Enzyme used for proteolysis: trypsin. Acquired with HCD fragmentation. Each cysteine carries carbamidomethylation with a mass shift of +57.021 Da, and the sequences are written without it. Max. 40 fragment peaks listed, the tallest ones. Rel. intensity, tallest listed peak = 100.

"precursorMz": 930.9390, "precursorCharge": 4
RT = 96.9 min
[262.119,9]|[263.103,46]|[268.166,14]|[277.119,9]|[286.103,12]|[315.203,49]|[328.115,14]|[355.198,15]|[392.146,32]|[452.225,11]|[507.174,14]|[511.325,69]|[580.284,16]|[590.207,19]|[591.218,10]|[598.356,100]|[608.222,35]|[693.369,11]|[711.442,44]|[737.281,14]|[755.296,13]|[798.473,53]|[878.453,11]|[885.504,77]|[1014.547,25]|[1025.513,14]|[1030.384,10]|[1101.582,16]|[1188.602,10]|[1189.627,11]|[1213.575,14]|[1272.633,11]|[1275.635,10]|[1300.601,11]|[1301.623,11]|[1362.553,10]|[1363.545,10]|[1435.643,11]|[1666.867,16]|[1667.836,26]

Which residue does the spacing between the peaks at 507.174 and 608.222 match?
Measured gap 101.048 versus residue mass 101.048: a match to threonine (T).

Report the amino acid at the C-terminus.
The residue is lysine (K).

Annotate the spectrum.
{"int. FN": 262.119, "b2": 263.103, "int. PVA": 268.166, "int. FE": 277.119, "y3": 315.203, "int. SPVA": 355.198, "b3": 392.146, "int. NTHV": 452.225, "b4": 507.174, "y5": 511.325, "b5-H2O": 590.207, "y6": 598.356, "b5": 608.222, "y7": 711.442, "b6-H2O": 737.281, "b6": 755.296, "y8": 798.473, "y9": 885.504, "y10": 1014.547, "b9": 1030.384, "y11": 1101.582, "y12": 1188.602, "y24^2": 1272.633, "y13": 1275.635}

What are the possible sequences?
DFEDTFSGMFNAIQNTHVPFFSSSESSLSPVAPK, probability 99%

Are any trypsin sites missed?
Count: 0.